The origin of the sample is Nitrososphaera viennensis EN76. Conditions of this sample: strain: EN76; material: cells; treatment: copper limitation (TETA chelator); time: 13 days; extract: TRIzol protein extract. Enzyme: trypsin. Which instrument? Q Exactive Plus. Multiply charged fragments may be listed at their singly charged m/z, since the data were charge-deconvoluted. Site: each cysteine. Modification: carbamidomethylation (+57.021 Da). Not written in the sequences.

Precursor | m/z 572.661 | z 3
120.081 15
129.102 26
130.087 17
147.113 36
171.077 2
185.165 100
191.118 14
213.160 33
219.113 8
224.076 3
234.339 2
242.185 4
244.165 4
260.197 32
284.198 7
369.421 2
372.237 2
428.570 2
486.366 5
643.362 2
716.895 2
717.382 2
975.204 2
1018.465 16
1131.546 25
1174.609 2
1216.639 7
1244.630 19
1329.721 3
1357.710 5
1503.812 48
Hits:
#1 VIAFLDGDRAGDLILK - fairly confident, 90%
Modified residues: none
Elemental formula: C78H130N20O23
Monoisotopic mass: 1714.9618 Da
Matched intensity: 78%
Backbone bonds with an ion: 6 of 15
Protein: DNA primase DnaG (dnaG, A0A060HGP2)
Location: 195-210
Residues the ladder does not order: V1-I2, L5-D12
Identified fragments: 120.081 [F immonium]; 129.102 [y1-H2O]; 130.087 [y1-NH3]; 147.113 [y1]; 185.165 [a2]; 191.118 [int. AF-CO]; 213.160 [b2]; 219.113 [int. AF]; 242.185 [y2-H2O]; 260.197 [y2]; 284.198 [b3]; 486.366 [y4]; 643.362 [y12^2]; 716.895 [y13^2]; 1503.812 [y14]